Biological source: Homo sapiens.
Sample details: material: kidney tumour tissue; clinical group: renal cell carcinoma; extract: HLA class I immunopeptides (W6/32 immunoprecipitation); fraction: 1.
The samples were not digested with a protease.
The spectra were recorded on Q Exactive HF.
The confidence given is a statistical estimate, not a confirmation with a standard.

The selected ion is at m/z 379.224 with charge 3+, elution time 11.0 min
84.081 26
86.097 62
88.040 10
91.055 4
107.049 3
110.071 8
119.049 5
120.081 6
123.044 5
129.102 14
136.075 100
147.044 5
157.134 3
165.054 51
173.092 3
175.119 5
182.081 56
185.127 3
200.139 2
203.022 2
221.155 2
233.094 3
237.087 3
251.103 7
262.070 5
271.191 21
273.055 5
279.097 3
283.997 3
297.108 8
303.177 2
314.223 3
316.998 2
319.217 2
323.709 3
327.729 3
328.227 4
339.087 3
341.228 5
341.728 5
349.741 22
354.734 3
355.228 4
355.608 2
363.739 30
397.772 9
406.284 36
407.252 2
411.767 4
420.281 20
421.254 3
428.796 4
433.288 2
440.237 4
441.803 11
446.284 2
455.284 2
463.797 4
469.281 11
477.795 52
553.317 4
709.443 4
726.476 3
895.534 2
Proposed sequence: RRKLTALDY
ID confidence: almost certain, 99%
Monoisotopic mass: 1134.6509 Da | Protein: RNA transcription, translation and transport factor protein (RTRAF, Q9Y224) | Residues the ladder does not order: R1-K3, L4-A6
Fragment ions: 84.081 Imm-K-NH3 | 86.097 Imm-L/I | 88.040 Imm-D | 136.075 Imm-Y | 157.134 int AL-CO | 173.092 int TA | 182.081 y1 | 185.127 int AL | 221.155 b3²⁺ | 279.097 y2-H2O | 297.108 y2 | 319.217 b5-H2O²⁺ | 354.734 b6-H2O²⁺ | 355.228 b6-NH3²⁺ | 363.739 b6²⁺ | 411.767 b7-NH3²⁺ | 420.281 b7²⁺ | 469.281 b8-NH3²⁺ | 477.795 b8²⁺ | 709.443 b6-NH3 | 726.476 b6